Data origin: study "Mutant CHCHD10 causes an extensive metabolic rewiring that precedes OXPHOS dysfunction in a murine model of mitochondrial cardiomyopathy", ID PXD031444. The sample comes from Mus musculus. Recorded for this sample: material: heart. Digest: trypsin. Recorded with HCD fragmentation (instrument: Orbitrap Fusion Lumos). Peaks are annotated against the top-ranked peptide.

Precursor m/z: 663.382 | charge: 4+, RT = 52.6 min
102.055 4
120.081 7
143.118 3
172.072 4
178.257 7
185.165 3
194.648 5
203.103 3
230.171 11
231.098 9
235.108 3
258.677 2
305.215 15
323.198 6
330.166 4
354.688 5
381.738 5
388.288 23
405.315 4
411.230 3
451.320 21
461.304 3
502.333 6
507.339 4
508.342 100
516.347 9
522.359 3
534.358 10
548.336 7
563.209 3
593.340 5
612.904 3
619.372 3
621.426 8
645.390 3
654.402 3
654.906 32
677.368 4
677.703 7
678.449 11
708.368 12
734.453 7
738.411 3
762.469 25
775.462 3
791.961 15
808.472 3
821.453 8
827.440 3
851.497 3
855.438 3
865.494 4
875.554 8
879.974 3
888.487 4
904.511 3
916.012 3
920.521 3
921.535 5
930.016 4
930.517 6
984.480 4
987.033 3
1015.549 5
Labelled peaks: y1+ +K[+304.2071] 451.320, y2+ +G 508.342, y3+ +I 621.426, y4+ +G 678.449, y6+ +EN 921.535, y9++ +K[+304.2071]DF 808.472, y10++ +C[+57.0215] 888.487, b2+ +K[+304.2071]T 534.358, b4+ +EV 762.469, b4++ 381.738, b5+ +L 875.554, b7++ +C[+57.0215]K[+304.2071] 734.453, b8++ +D 791.961, b9++ +F 865.494, b10++ +E 930.016, b11++ +N 987.033, b12++ +G 1015.549, b12+++ 677.368, y5-NH3+ 775.462, y6-NH3+ 904.511, y10-NH3++ 879.974, b2-H2O+ 516.347, b2-H2O++ 258.677, b3-H2O+ 645.390, b3-H2O++ 323.198, a1+ 405.315, internal NG 172.072, internal TE-CO 203.103, internal TE 231.098, internal TEV 330.166, internal K[+304.2071]D 548.336, internal C[+57.0215]K[+304.2071] 593.340, internal C[+57.0215]K[+304.2071]D 708.368, internal LC[+57.0215]K[+304.2071]D 821.453, internal C[+57.0215]K[+304.2071]DF 855.438, imm. E 102.055, imm. F 120.081, intact tag 305.215, b12+++ isotope 677.703, b10++ isotope 930.517
Peptide matches:
* K[+304.2071]TEVLC[+57.0215]K[+304.2071]DFENGIGK[+304.2071], 85%
* [+304.2071]-KTEVLC[+57.0215]K[+304.2071]DFENGIGK[+304.2071], 15%
Modified residues: a TMTpro tag on K1, carbamidomethylation on C6, a TMTpro tag on K7 and a TMTpro tag on K15
Formula: C99[13C]21H199N23[15N]6O34S
Theoretical neutral mass: 2649.4982 Da
Intensity explained: 72%
Bond coverage: 12 of 14
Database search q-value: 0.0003
Protein match: Carnitine O-palmitoyltransferase 2, mitochondrial (Cpt2, P52825)
Residues: 79-93
Protein's organism: Mus musculus